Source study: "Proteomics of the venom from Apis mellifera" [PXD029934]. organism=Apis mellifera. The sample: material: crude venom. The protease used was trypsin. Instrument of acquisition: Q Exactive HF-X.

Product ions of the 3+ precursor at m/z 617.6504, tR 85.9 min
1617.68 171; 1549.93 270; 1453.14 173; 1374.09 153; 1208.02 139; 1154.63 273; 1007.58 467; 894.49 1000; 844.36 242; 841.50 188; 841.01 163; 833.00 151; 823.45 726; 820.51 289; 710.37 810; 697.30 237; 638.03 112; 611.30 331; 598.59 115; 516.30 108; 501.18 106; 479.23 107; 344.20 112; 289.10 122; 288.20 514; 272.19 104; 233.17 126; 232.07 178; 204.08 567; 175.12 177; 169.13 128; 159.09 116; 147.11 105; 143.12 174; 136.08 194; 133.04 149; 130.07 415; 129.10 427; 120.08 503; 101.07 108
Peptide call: C(cam)AGPDPVFIAIVNANHR (99%)
Modified residues: carbamidomethylation on C1; Theoretical neutral mass: 1849.9257 Da; Error: +2.0 ppm; Bond coverage: 10 of 16; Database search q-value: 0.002
Explained peaks: 120.08 [imm F], 133.04 [a1], 175.12 [y1], 204.08 [a2], 232.07 [b2], 289.10 [b3], 344.20 [int. PVF], 501.18 [b5], 611.30 [y5], 697.30 [b7], 710.37 [y6], 823.45 [y7], 844.36 [b8], 894.49 [y8], 1007.58 [y9], 1154.63 [y10]